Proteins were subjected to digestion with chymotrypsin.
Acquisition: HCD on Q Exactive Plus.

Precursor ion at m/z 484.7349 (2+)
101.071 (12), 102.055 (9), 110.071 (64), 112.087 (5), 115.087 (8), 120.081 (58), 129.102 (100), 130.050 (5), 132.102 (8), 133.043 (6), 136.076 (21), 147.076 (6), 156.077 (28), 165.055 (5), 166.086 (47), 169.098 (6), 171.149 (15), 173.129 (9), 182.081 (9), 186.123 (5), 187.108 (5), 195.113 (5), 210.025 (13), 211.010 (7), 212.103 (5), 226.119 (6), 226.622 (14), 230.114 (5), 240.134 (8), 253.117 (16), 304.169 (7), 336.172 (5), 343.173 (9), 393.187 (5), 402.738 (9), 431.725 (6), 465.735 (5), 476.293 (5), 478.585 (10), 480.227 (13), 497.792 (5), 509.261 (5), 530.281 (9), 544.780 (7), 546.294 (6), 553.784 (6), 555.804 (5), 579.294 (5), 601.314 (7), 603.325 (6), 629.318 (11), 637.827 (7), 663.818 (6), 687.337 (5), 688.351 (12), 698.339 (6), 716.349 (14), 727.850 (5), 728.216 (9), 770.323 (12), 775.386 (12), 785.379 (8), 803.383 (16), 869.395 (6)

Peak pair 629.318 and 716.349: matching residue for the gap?
A residue mass of 87.032, that of serine (S), matches the observed gap of 87.031.

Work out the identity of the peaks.
y1 at 166.09 | y2 at 253.12 | y6 at 770.32 | y7 at 869.40 | b5 at 629.32 | b6 at 716.35 | b7 at 803.38 | b6-H2O at 698.34 | b7-H2O at 785.38 | b7-H2O²⁺ at 393.19 | a2 at 171.15 | a6 at 688.35 | a7 at 775.39 | immonium R-NH3 at 112.09 | immonium F at 120.08 | immonium C(cam) at 133.04

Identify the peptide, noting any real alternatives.
VVRNC[Carbamidomethyl]SSF, 0.99

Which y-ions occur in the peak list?
y1, y2, y6 and y7.

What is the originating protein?
Large ribosomal subunit protein eL28 (RPL28, P46779), residues 9 to 16.

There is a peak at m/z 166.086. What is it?
The annotation at m/z 166.086 is y1, which stands for the last residue (F), charge 1+.

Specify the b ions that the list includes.
b5, b6 and b7.